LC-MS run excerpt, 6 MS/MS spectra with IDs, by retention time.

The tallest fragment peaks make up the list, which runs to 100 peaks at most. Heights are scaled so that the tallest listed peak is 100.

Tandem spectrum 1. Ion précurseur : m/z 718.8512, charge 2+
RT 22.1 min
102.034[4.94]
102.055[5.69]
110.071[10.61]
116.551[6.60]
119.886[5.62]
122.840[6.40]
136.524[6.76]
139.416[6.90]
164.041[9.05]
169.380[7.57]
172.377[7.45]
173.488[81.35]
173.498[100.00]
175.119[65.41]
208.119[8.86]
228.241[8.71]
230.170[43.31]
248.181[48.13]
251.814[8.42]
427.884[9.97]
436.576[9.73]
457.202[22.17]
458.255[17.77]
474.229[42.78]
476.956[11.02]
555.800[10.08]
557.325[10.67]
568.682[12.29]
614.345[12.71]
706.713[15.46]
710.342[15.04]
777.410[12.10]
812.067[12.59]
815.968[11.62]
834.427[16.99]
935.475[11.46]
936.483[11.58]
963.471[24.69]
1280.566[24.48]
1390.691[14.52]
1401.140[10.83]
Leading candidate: (tmt)-GGNVGYGEPSDR, probability 99%
Explained intensity: 40%
Cleavages seen: 7 of 11
Neutral mass: 1435.688 Da
Interpreted peaks: 175.119 y1 | 474.229 y4 | 458.255 b3 | 557.325 b4 | 614.345 b5 | 777.410 b6 | 834.427 b7 | 963.471 b8 | 457.202 y4-NH3 | 935.475 a8 | 710.342 p-NH3^2 | 102.055 imm(E) | 230.170 cleaved tag | 936.483 a8+i

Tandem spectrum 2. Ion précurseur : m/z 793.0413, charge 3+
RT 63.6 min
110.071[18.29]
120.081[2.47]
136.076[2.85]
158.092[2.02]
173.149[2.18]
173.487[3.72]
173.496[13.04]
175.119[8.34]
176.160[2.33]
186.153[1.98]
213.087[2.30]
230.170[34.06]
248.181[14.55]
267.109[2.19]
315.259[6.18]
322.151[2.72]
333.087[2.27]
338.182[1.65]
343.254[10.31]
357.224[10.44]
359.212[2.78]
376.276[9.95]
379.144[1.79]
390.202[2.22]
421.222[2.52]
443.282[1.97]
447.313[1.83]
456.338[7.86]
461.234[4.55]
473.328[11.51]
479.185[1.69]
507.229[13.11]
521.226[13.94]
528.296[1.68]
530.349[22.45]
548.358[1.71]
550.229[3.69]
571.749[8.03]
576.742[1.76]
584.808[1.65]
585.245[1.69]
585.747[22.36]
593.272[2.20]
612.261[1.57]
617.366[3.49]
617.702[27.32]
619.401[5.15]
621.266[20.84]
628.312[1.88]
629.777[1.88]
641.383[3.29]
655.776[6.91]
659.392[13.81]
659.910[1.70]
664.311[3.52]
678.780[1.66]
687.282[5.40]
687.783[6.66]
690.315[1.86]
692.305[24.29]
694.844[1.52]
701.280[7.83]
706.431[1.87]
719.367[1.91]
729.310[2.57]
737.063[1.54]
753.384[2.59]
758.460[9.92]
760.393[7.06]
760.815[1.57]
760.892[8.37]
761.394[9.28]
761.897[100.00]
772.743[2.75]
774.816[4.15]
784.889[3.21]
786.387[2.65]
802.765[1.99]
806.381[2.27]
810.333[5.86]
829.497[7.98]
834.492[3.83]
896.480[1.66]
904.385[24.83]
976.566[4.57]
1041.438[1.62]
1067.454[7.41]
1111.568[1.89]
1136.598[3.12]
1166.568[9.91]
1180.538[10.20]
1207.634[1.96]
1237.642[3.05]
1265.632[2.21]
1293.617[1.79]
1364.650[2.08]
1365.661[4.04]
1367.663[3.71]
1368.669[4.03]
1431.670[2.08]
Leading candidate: (tmt)-C(cam)C(cam)AAPDHEAC(cam)FAVEGPK(tmt), probability 99%
Explained intensity: 41%
Cleavages seen: 15 of 16
Neutral mass: 2376.102 Da
Interpreted peaks: 376.276 y1 | 473.328 y2 | 530.349 y3 | 659.392 y4 | 758.460 y5 | 829.497 y6 | 976.566 y7 | 1136.598 y8 | 1207.634 y9 | 390.202 b1 | 550.229 b2 | 621.266 b3 | 692.305 b4 | 904.385 b6 | 1041.438 b7 | 521.226 b7^2 | 585.747 b8^2 | 701.280 b10^2 | 774.816 b11^2 | 810.333 b12^2 | 641.383 y4-H2O | 576.742 b8-H2O^2 | 612.261 b9-H2O^2 | 593.272 a3 | 664.311 a4 | 379.144 AC(cam)F internal | 479.185 PDHE internal | 110.071 imm(H) | 120.081 imm(F) | 230.170 cleaved tag
Likely interfering peptide: (tmt)-ILYSQC(cam)GDVM(ox)R, charge 2, m/z 793.90; its peaks: 175.119 y1 | 421.222 y3 | 456.338 b2 | 619.401 b3 | 706.431 b4 | 834.492 b5 | 1166.568 b8 | 1265.632 b9

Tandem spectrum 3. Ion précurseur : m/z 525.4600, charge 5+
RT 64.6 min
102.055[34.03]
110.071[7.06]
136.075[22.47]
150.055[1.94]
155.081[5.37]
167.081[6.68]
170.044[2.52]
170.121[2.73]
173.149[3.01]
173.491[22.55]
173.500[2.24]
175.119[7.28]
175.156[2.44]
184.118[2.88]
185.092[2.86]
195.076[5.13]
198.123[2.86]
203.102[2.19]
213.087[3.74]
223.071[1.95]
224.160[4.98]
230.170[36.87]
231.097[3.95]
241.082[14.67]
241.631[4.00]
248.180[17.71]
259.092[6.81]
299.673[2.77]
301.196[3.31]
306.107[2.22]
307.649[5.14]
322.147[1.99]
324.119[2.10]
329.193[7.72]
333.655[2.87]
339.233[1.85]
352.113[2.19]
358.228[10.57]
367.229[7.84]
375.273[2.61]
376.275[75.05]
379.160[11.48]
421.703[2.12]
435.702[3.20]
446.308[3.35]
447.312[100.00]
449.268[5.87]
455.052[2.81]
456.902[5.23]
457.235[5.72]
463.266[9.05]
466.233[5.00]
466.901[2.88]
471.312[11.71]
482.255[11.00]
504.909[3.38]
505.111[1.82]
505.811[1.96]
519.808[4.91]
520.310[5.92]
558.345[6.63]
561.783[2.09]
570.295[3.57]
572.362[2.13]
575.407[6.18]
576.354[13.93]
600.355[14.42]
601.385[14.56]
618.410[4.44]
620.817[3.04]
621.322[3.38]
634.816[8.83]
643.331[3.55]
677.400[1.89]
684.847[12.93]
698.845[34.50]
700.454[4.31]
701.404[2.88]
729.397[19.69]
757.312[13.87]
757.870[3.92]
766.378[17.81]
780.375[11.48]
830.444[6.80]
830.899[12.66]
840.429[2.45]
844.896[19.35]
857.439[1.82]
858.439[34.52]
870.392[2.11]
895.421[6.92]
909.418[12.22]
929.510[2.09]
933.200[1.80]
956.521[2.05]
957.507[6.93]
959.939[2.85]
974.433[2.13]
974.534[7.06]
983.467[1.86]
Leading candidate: (tmt)-HDC(cam)DLLREQYEEETEAK(tmt), probability 99%
Explained intensity: 55%
Cleavages seen: 14 of 16
Neutral mass: 2622.264 Da
Interpreted peaks: 376.275 y1 | 447.312 y2 | 224.160 y2^2 | 576.354 y3 | 677.400 y4 | 367.229 b1 | 184.118 b1^2 | 482.255 b2 | 241.631 b2^2 | 757.312 b4 | 379.160 b4^2 | 870.392 b5 | 435.702 b5^2 | 570.295 b7^2 | 634.816 b8^2 | 698.845 b9^2 | 466.233 b9^3 | 780.375 b10^2 | 844.896 b11^2 | 909.418 b12^2 | 558.345 y3-H2O | 561.783 b7-NH3^2 | 339.233 a1 | 203.102 ET-CO internal | 213.087 ET-H2O internal | 231.097 ET internal | 241.082 EE-H2O internal | 259.092 EE internal | 102.055 imm(E) | 110.071 imm(H) | 136.075 imm(Y) | 230.170 cleaved tag

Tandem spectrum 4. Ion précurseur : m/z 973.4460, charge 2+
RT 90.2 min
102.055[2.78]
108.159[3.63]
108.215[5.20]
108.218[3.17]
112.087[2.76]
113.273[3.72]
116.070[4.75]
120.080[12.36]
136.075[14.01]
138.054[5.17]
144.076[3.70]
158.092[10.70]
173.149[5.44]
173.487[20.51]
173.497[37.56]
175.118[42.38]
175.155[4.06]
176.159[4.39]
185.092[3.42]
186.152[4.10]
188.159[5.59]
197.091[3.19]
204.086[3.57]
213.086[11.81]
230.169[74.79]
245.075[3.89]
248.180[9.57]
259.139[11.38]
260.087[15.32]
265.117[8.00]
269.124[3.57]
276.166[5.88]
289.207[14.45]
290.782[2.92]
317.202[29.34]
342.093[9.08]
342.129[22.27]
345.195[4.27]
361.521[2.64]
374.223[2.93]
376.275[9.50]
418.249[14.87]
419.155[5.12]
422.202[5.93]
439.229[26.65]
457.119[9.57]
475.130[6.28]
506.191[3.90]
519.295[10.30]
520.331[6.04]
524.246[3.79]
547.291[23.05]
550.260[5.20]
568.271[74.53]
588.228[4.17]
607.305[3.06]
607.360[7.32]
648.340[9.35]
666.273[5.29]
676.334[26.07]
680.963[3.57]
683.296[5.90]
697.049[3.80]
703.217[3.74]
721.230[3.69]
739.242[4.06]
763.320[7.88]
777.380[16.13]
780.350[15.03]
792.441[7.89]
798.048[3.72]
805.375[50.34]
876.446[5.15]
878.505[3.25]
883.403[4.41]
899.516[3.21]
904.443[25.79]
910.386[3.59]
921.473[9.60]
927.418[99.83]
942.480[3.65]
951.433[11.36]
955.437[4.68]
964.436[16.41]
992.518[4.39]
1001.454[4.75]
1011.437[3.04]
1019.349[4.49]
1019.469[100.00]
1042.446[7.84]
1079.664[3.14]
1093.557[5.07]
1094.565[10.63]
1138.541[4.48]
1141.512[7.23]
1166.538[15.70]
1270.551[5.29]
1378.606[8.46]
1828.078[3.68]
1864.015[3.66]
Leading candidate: (tmt)-STEEEVDFPDEYTR, probability 99%
Explained intensity: 72%
Cleavages seen: 13 of 13
Protein: Histidine rich calcium binding protein (HRC, A0A8D0TWF8)
Location: 339-352
Protein's organism: Sus scrofa
Neutral mass: 1944.877 Da
Interpreted peaks: 175.118 y1 | 276.166 y2 | 439.229 y3 | 568.271 y4 | 683.296 y5 | 780.350 y6 | 927.418 y7 | 1042.446 y8 | 1141.512 y9 | 1270.551 y10 | 317.202 b1 | 418.249 b2 | 547.291 b3 | 676.334 b4 | 805.375 b5 | 904.443 b6 | 1019.469 b7 | 1166.538 b8 | 1378.606 b10 | 158.092 y1-NH3 | 259.139 y2-NH3 | 422.202 y3-NH3 | 550.260 y4-H2O | 666.273 y5-NH3 | 763.320 y6-NH3 | 910.386 y7-NH3 | 1001.454 b7-H2O | 289.207 a1 | 519.295 a3 | 648.340 a4 | 777.380 a5 | 876.446 a6 | 1138.541 a8 | 964.436 p-H2O^2 | 185.092 PD-CO internal | 213.086 PD internal | 245.075 DE internal | 265.117 YT internal | 342.129 PDE internal | 102.055 imm(E) | 112.087 imm(R-NH3) | 120.080 imm(F) | 136.075 imm(Y) | 230.169 cleaved tag

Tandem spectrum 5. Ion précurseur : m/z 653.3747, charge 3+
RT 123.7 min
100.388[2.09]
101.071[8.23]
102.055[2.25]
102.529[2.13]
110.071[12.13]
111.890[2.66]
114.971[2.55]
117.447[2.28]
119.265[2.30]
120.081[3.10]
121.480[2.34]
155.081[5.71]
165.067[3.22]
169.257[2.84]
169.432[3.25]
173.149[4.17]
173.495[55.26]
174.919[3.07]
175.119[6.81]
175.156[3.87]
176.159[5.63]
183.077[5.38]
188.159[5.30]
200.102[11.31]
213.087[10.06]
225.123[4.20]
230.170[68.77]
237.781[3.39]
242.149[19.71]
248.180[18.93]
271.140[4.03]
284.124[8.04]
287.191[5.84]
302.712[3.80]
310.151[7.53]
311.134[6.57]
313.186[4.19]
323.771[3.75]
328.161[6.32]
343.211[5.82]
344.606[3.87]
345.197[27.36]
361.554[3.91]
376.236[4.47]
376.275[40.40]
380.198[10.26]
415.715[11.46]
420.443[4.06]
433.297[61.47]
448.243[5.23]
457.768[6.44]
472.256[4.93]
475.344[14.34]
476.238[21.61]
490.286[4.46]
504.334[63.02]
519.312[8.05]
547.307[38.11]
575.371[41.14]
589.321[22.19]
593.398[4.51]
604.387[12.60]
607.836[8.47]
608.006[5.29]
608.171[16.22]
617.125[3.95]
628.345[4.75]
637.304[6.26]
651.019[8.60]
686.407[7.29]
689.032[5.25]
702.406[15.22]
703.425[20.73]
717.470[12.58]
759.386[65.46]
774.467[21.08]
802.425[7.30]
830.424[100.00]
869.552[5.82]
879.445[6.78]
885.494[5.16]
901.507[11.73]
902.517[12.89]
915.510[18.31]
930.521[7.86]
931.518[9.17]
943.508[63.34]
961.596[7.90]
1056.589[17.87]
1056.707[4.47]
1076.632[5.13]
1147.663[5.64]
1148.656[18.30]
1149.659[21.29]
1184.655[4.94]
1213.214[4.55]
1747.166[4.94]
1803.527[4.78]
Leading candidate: (tmt)-GPYPDAILQAQAAGK(tmt), probability 99%
Explained intensity: 57%
Cleavages seen: 12 of 14
Neutral mass: 1957.102 Da
Interpreted peaks: 376.275 y1 | 433.297 y2 | 504.334 y3 | 575.371 y4 | 703.425 y5 | 774.467 y6 | 902.517 y7 | 287.191 b1 | 547.307 b3 | 759.386 b5 | 830.424 b6 | 943.508 b7 | 1056.589 b8 | 1184.655 b9 | 686.407 y5-NH3 | 885.494 y7-NH3 | 519.312 a3 | 802.425 a6 | 915.510 a7 | 200.102 QA internal | 213.087 PD internal | 242.149 LQ internal | 271.140 AQA internal | 284.124 PDA internal | 313.186 LQA internal | 328.161 QAQ internal | 101.071 imm(Q) | 230.170 cleaved tag
Likely interfering peptide: (tmt)-DMLLEVK(tmt), charge 2, m/z 653.40; its peaks: 475.344 y2 | 476.238 b2 | 589.321 b3 | 604.387 y3 | 702.406 b4 | 717.470 y4 | 930.521 b6 | 961.596 y6

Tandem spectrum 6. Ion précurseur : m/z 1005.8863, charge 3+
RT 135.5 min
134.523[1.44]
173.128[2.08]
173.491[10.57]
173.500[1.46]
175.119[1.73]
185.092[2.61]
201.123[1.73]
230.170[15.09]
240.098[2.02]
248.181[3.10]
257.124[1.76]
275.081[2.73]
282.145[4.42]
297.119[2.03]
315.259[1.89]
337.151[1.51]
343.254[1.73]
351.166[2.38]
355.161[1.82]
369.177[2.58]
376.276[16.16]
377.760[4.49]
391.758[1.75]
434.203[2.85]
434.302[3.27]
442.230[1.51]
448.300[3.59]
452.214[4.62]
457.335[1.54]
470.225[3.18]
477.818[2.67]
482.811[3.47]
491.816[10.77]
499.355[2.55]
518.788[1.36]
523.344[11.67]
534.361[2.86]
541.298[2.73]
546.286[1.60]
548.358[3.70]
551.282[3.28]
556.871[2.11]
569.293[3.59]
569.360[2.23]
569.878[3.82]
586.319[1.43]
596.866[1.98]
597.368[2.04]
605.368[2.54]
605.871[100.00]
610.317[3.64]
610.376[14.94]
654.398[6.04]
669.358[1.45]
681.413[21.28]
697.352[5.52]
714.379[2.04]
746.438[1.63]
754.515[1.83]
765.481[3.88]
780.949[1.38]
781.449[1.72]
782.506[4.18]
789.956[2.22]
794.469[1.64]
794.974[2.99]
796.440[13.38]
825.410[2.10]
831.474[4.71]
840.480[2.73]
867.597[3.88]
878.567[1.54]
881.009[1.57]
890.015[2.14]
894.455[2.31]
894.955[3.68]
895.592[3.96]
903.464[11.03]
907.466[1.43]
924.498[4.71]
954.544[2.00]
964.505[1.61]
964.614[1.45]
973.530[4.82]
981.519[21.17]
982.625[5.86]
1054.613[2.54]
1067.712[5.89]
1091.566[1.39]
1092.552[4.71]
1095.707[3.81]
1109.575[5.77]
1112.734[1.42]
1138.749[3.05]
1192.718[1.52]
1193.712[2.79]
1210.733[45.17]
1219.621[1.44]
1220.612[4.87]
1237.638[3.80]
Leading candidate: (tmt)-LRSPVISIDPPSSTVQQGQDASFK(tmt), probability 99%
Explained intensity: 81%
Cleavages seen: 20 of 23
Neutral mass: 3014.637 Da
Interpreted peaks: 376.276 y1 | 523.344 y2 | 610.376 y3 | 681.413 y4 | 796.440 y5 | 924.498 y6 | 981.519 y7 | 1109.575 y8 | 1237.638 y9 | 903.464 y15^2 | 343.254 b1 | 499.355 b2 | 782.506 b5 | 391.758 b5^2 | 895.592 b6 | 448.300 b6^2 | 982.625 b7 | 491.816 b7^2 | 1095.707 b8 | 548.358 b8^2 | 1210.733 b9 | 605.871 b9^2 | 654.398 b10^2 | 746.438 b12^2 | 789.956 b13^2 | 840.480 b14^2 | 890.015 b15^2 | 907.466 y6-NH3 | 1091.566 y8-H2O | 1092.552 y8-NH3 | 546.286 y8-H2O^2 | 1219.621 y9-H2O | 1220.612 y9-NH3 | 610.317 y9-H2O^2 | 894.455 y15-H2O^2 | 894.955 y15-NH3^2 | 569.360 b3-NH3 | 765.481 b5-NH3 | 878.567 b6-NH3 | 964.614 b7-H2O | 482.811 b7-H2O^2 | 1192.718 b9-H2O | 1193.712 b9-NH3 | 596.866 b9-H2O^2 | 780.949 b13-H2O^2 | 781.449 b13-NH3^2 | 831.474 b14-H2O^2 | 881.009 b15-H2O^2 | 315.259 a1 | 754.515 a5 | 867.597 a6 | 1067.712 a8 | 173.128 IS-CO internal | 185.092 SP internal | 201.123 IS internal | 257.124 QQ internal | 282.145 PPS internal | 369.177 PPSS internal | 470.225 PPSST internal | 569.293 PPSSTV internal | 230.170 cleaved tag | 597.368 b9-H2O^2+i

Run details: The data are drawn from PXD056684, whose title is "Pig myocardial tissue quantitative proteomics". The sample is from Sus scrofa domesticus. Digested with trypsin. Instrument: Orbitrap Fusion (fragmentation by HCD).